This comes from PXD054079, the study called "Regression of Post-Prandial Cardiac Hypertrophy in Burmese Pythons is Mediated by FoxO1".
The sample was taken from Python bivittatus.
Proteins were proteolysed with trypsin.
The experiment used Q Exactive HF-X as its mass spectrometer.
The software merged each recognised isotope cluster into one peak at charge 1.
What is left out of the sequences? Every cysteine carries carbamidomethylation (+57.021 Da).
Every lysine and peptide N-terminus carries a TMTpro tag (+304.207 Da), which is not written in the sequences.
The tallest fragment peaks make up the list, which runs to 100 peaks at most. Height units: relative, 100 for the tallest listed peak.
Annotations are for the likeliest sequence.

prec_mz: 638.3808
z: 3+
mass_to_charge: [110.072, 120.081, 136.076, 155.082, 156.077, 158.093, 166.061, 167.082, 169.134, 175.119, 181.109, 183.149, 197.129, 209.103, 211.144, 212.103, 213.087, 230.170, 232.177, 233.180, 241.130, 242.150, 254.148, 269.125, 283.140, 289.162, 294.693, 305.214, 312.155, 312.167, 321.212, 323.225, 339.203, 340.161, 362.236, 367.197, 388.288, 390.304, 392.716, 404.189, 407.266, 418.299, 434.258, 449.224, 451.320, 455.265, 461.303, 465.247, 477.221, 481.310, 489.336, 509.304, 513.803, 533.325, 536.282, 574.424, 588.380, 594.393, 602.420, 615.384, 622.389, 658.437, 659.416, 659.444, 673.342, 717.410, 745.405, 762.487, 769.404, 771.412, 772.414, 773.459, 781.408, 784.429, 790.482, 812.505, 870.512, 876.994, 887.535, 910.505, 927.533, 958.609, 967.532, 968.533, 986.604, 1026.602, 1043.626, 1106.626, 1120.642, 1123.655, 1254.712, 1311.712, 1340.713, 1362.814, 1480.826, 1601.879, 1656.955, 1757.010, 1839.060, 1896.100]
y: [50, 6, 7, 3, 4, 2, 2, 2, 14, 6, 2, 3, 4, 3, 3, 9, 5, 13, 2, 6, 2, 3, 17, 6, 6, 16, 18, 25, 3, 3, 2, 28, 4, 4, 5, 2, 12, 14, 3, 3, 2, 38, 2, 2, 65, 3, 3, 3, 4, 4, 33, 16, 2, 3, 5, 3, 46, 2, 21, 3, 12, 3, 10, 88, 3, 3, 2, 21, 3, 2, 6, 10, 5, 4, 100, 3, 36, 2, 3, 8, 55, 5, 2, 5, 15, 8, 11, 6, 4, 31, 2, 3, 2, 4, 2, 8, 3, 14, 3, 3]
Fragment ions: 451.320 is y1 +K | 588.380 is y2 +H | 294.693 is y2(2+) | 659.416 is y3 +A | 773.459 is y4 +N | 870.512 is y5 +P | 927.533 is y6 +G | 1026.602 is y7 +V | 513.803 is y7(2+) | 1123.655 is y8 +P | 1311.712 is y10 +GM | 418.299 is b1 +I | 489.336 is b2 +A | 602.420 is b3 +L | 659.444 is b4 +G | 790.482 is b5 +M | 887.535 is b6 +P | 986.604 is b7 +V | 1043.626 is b8 +G | 1254.712 is b10 +PN | 910.505 is y6-17 | 1106.626 is y8-17 | 390.304 is a1 | 574.424 is a3 | 762.487 is a5 | 958.609 is a7 | 155.082 is int(GP) | 169.134 is int(PV-28) | 181.109 is int(AH-28) | 197.129 is int(PV) | 209.103 is int(AH) | 212.103 is int(PN) | 242.150 is int(ALG) | 254.148 is int(PVG) | 269.125 is int(GPN) | 283.140 is int(PNA) | 340.161 is int(GPNA) | 465.247 is int(PVGPN) | 536.282 is int(PVGPNA) | 110.072 is imm(H) | 305.214 is cleaved tag
Candidates:
#1 IALGMPVGPNAHK: high
Source protein: Splicing factor 3B subunit 2 (SF3B2, A0A9F2RDC9)
Order not shown by the fragments: none